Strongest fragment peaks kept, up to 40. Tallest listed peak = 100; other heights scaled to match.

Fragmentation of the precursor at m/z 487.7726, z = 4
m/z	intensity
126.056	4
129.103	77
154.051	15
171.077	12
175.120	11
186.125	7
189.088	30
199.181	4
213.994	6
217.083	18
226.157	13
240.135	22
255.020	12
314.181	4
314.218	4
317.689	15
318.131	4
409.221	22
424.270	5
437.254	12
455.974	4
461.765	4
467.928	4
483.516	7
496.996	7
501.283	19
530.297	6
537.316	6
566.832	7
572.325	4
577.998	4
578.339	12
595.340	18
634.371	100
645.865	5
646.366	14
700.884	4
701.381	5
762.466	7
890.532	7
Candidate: SEKGKQTGLEQKPKFSR 99%
Modified residues: none | Chemical formula: C84H142N26O27 | Calculated mass: 1947.0538 Da | Mass error: +3.9 ppm | Share of listed intensity explained: 61% | Cleavages seen: 11 of 16 | Protein's organism: Homo sapiens
Assigned peaks: 175.120 is y1, 409.221 is y3, 537.316 is y4, 634.371 is y5, 317.689 is y5^2, 762.466 is y6, 890.532 is y7, 566.832 is y9^2, 595.340 is y10^2, 645.865 is y11^2, 577.998 is y15^3, 217.083 is b2, 530.297 is b5, 437.254 is y7-NH3^2, 501.283 is y8-H2O^2, 700.884 is y12-H2O^2, 701.381 is y12-NH3^2, 189.088 is a2, 483.516 is prec-NH3^4, 186.125 is int KG, 226.157 is int KP, 314.181 is int GKQ, 314.218 is int KGK

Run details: The sample is from Homo sapiens. Fragmentation technique: HCD.